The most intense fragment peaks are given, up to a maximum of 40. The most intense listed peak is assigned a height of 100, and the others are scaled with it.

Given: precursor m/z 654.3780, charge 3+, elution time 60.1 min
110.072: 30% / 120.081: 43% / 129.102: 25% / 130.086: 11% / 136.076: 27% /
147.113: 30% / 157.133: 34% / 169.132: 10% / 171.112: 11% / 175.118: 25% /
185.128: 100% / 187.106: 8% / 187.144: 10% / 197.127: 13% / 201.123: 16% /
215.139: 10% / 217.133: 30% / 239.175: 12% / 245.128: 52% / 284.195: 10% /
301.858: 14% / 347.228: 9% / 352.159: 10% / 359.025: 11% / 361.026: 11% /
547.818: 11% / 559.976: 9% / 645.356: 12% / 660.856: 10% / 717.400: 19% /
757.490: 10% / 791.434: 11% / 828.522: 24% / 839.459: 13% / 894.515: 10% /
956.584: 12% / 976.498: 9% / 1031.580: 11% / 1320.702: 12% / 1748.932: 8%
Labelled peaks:
imm. H	110.07
imm. F	120.08
y(1)-H2O	129.10
y(1)-NH3	130.09
imm. Y	136.08
y(1)	147.11
a(2)	157.13
int(VP-CO)	169.13
int(AV)	171.11
b(2)	185.13
int(VP)	197.13
y(4)-NH3++	201.12
int(PF-CO)	217.13
int(PF)	245.13
b(3)	284.20
y(3)	347.23
y(15)+++	559.98
y(12)++	660.86
y(13)++	717.40
y(15)++	839.46
y(8)	894.52
y(9)	1031.58
y(12)	1320.70
ID: IAVPFISTTHYSLLASLK (0.90)
Bonds covered: 8 of 17; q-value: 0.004; Measured neutral mass: 1960.112 Da; Residues whose order the peaks leave open: I1-A2, P4-F5, S7-T9, Y11-A15, S16-L17

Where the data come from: Digestion enzyme: trypsin. Spectra were recorded on Q Exactive using HCD fragmentation.